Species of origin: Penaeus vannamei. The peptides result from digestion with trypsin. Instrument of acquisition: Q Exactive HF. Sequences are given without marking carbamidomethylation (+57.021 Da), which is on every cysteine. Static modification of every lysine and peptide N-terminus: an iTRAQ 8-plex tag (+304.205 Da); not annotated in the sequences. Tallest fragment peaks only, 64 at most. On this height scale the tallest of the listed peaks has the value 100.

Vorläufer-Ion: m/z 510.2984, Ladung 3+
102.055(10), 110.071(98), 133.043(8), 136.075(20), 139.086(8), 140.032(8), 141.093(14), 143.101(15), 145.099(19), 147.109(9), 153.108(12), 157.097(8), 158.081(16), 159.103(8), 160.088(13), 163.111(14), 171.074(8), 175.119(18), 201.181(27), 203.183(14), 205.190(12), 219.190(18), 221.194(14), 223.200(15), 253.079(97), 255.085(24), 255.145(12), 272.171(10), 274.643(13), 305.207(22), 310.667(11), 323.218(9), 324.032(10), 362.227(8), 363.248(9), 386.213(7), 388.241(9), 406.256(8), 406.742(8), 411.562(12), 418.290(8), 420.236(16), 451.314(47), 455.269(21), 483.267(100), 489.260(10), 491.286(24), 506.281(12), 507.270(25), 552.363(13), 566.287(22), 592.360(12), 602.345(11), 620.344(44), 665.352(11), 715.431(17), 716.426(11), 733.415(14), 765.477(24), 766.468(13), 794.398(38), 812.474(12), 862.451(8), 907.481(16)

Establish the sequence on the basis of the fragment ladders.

Neutral mass 1527.873 Da (precursor m/z 510.2984, 3+).

y series, C-terminal residue first, counted from water plus a proton (19.018):
y1 451.314: +432.296 = K(+304.21)
y2 552.363: +101.049 = T
y3 715.431: +163.068 = Y
y4 812.474: +97.043 = P
Subtract the last y ion from the whole peptide (MH+): 716.41 = an unread stretch

In the b series, reading runs from the N-terminus and begins at a proton (1.007):
b1 420.236: +419.229 = D with the terminal +304.21
b2 507.270: +87.034 = S
b3 620.344: +113.074 = L/I

Between the cleavages of b 620.344 and y 812.474, by the precursor mass: 97.07 = P

This spectrum was matched to DSLPPYTK, which has a computed mass of 1527.876 Da. Telling L from I takes more than these masses.

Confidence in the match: 99%
Peak identities:
- 451.314: y1
- 552.363: y2
- 715.431: y3
- 812.474: y4
- 406.742: y4(2+)
- 455.269: y5(2+)
- 420.236: b1
- 507.270: b2
- 620.344: b3
- 489.260: b2-18
- 602.345: b3-18
- 592.360: a3
- 136.075: immonium Y